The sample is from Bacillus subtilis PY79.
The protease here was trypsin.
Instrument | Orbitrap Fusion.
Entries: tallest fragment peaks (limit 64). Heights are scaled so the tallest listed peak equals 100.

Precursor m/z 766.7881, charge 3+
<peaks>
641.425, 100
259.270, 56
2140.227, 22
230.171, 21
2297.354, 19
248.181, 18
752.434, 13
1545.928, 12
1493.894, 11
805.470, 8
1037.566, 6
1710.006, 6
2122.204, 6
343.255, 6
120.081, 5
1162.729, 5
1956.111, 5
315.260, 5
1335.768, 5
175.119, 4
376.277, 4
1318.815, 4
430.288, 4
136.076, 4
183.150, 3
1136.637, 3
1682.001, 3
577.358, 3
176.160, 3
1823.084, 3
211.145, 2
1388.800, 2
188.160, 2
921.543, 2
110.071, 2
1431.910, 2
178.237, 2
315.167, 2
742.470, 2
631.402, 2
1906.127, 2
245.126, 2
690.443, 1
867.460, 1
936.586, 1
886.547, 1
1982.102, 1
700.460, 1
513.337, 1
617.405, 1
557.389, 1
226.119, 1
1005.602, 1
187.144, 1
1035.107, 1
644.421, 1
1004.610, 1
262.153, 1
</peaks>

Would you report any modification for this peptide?
Yes, the peptide is modified: a TMT 6/10/11-plex tag on the N-terminus and a TMT 6/10/11-plex tag on K6.

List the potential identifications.
(tmt)-LSFLDK(tmt)VGLDYLTLSR (0.99)

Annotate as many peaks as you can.
- cleaved tag, 230.171
- y6, 752.434
- y11, 1493.894
- b5, 805.470
- y9, 1037.566
- b11, 1710.006
- b1, 343.255
- Imm-F, 120.081
- b6, 1162.729
- y15, 1956.111
- a1, 315.260
- y1, 175.119
- b8, 1318.815
- b2, 430.288
- Imm-Y, 136.076
- y10, 1136.637
- a11, 1682.001
- b3, 577.358
- b12, 1823.084
- b9, 1431.910
- b7^2, 631.402
- b13-H2O, 1906.127
- y2-NH3, 245.126
- b4, 690.443
- y7, 867.460
- y2, 262.153